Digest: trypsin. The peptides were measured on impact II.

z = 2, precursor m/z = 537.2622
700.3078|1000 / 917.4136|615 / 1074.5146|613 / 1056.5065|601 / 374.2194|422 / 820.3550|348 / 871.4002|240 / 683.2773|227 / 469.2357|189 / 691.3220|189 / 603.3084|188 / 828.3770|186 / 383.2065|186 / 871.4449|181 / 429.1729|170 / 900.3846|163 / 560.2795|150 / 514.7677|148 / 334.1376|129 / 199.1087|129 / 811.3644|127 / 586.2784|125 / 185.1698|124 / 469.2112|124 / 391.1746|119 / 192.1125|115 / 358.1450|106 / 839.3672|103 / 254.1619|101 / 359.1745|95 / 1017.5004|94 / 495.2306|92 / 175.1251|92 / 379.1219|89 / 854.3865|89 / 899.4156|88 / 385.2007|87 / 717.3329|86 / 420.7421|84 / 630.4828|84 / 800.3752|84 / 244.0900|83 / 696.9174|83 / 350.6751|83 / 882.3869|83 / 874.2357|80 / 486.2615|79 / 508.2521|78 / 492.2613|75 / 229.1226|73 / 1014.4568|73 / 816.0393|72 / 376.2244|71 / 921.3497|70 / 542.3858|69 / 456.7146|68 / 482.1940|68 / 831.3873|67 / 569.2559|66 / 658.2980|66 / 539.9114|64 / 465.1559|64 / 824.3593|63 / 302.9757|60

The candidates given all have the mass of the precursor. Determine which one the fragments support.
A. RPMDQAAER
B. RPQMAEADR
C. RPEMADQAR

The answer is C. Compare the matched b and y ions: 5 for A, 4 for B and 10 for C.

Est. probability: 99%
Identified fragments: b2 at 254.1619, PEM internal at 358.1450, y3 at 374.2194, b3 at 383.2065, y5 at 560.2795, b6-NH3 at 683.2773, y6 at 691.3220, b6 at 700.3078, a7 at 800.3752, y7 at 820.3550, b7 at 828.3770, b8-NH3 at 882.3869, b8 at 899.4156, y8-NH3 at 900.3846, y8 at 917.4136